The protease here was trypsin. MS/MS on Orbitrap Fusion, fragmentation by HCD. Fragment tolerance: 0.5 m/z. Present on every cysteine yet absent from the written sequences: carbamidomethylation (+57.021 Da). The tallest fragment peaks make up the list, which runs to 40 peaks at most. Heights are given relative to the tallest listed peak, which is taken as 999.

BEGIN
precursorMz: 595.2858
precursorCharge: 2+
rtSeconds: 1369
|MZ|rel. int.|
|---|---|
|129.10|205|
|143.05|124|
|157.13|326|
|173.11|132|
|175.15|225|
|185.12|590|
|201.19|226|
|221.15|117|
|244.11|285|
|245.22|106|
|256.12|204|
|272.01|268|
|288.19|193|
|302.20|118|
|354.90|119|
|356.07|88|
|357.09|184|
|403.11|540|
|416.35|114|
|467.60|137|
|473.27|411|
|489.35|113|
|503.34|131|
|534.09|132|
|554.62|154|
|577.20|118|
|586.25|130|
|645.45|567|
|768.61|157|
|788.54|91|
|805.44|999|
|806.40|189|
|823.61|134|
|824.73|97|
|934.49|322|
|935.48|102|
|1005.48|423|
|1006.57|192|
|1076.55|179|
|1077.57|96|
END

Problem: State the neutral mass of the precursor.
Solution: 1188.557 Da, i.e. (m/z − 1.00728) × 2.

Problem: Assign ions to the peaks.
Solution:
ion	m/z
y1 +R	175.15
y2 +I	288.19
y3 +Q	416.35
y4 +G	473.27
y6 +GD	645.45
y7 +C	805.44
y7(2+)	403.11
y8 +E	934.49
y9 +A	1005.48
y9(2+)	503.34
y10 +A	1076.55
b2 +IA	185.12
b3 +A	256.12
a2	157.13
p-18(2+)	586.25
y7 13C	806.40
y8 13C	935.48
y9 13C	1006.57
y10 13C	1077.57

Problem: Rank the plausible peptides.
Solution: IAAECGDGQIR [very strong]

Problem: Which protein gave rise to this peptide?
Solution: NirA family protein (KEC54_25805, A0AAX3WFU5), residues 395 to 405 (not unique: other genes encoding it, 2).

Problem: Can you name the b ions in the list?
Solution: b2 and b3.

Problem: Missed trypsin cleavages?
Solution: It has none.